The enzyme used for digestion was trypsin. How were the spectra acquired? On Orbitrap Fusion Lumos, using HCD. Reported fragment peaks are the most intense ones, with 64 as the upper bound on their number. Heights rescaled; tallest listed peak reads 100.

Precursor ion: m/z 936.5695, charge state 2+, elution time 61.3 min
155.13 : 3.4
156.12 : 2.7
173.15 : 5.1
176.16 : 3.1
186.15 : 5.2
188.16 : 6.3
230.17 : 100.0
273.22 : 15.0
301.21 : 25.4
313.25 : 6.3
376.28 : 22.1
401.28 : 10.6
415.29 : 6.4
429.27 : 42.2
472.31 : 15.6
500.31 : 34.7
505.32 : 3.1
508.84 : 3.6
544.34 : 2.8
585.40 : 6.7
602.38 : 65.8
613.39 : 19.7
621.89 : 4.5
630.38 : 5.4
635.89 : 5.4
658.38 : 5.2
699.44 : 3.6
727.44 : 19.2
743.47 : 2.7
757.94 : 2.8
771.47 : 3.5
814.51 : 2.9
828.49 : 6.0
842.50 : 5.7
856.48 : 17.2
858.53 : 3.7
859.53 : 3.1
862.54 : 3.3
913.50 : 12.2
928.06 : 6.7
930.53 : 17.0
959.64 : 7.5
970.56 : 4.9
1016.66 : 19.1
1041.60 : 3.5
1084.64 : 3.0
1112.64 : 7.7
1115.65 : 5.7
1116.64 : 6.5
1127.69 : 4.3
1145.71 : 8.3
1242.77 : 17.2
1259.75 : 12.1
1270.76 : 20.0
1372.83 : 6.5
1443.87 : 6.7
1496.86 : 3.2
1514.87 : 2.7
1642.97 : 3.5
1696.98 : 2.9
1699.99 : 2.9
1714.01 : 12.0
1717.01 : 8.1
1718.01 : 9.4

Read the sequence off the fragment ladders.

At charge 2+, a precursor m/z of 936.5695 gives a neutral mass of 1871.124 Da.

The y series goes from the C-terminus, and its starting value is water plus a proton (19.018):
y1 376.28: +357.26 = K(+229.16)
y2 505.32: +129.04 = E
y3 602.38: +97.06 = P
y4 959.64: +357.26 = K(+229.16)
y5 1016.66: +57.02 = G
y6 1145.71: +129.05 = E
y7 1259.75: +114.04 = N
y8 1372.83: +113.08 = L/I
y9 1443.87: +71.04 = A
Delta mass, final y ion to intact peptide (MH+): 428.26 = a gap that could be A + Q, after taking off the terminal +229.16

b ladder from the N-terminus, baseline proton = 1.007:
b1 301.21: +300.20 = A with the terminal +229.16
b2 429.27: +128.06 = Q
b3 500.31: +71.04 = A
b4 613.39: +113.08 = L/I
b5 727.44: +114.05 = N
b6 856.48: +129.04 = E
b7 913.50: +57.02 = G
b8 1270.76: +357.26 = K(+229.16)
b10 1496.86: +226.10 = a gap that could be E + P
From the last b ion to the whole peptide (MH+ - H2O): 357.26 = K(+229.16)

We match the spectrum to [TMT6plex]-AQALNEGK[TMT6plex]PEK[TMT6plex], calculated mass 1871.108 Da. The steps do not tell L from I, so the letters chosen there are not shown by the ladders.

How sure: very strong, 99%
Matched peaks: tag ion (230.17), y3 (602.38), b2 (429.27), b3 (500.31), b1 (301.21), y1 (376.28), b8 (1270.76), b4 (613.39), b5 (727.44), y5 (1016.66), a8 (1242.77), b6 (856.48), a3 (472.31), a1 (273.22), b7 (913.50), y7 (1259.75), a2 (401.28), y6 (1145.71), y4 (959.64), precursor-NH3²⁺ (928.06), a4 (585.40), y9 (1443.87), y8 (1372.83), internal GK[TMT6plex] (415.29), a6 (828.49), b8²⁺ (635.89), y7²⁺ (630.38), internal NEGK[TMT6plex] (658.38), y6-H2O (1127.69), a5 (699.44), y5²⁺ (508.84), b10 (1496.86), y2 (505.32), internal EGK[TMT6plex] (544.34)